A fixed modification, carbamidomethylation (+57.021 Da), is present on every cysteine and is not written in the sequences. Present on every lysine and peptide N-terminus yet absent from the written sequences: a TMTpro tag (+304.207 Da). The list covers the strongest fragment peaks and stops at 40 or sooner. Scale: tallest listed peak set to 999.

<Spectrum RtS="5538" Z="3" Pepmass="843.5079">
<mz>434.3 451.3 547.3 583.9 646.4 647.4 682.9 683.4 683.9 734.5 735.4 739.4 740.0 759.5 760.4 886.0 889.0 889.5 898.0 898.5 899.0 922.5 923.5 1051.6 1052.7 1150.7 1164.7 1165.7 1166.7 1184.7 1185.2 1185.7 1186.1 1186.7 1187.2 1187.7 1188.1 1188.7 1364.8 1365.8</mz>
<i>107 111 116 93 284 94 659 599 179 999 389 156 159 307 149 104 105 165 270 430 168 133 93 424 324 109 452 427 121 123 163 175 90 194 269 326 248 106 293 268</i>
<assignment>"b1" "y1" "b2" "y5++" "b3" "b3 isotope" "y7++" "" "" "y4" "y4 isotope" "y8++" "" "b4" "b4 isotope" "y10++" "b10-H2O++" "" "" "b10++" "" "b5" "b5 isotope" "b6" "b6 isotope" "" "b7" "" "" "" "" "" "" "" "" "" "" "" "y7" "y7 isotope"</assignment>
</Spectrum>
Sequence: ELVLYEIPTKPGEK
ID confidence: 99%
PTMs: only the fixed ones
Molecular formula: C99[13C]21H197N19[15N]6O32
Monoisotopic mass: 2527.5083 Da
Matched intensity: 61%
Bond coverage: 10 of 13
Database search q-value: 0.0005
From protein: Valine--tRNA ligase, mitochondrial (VARS2, Q5ST30)
Position in protein: 80-93
Neutral mass: 2527.502 Da
Order taken from the database: P8-T9, P11-E13

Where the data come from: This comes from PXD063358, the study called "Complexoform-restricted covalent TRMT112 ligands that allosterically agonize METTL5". The sample analysed here came from Homo sapiens. Conditions of this sample: strain: Ramos; material: cells; extract: streptavidin enrichment of probe-labelled proteins (protein-directed ABPP); method: TMT multiplex, MS3, Orbitrap; multiplexed conditions: DMSO or competitors FWG-1A, FWG-1B, FWG-2A, FWG-2B (50 µM, 3 h) followed by alkyne probes FWG-3A, FWG-3B, FWG-4A, FWG-4B (10 µM, 1 h); fraction: 08. The digesting enzyme was trypsin. MS2 fragmentation method: CID. Fragment tolerance: 0.5 m/z.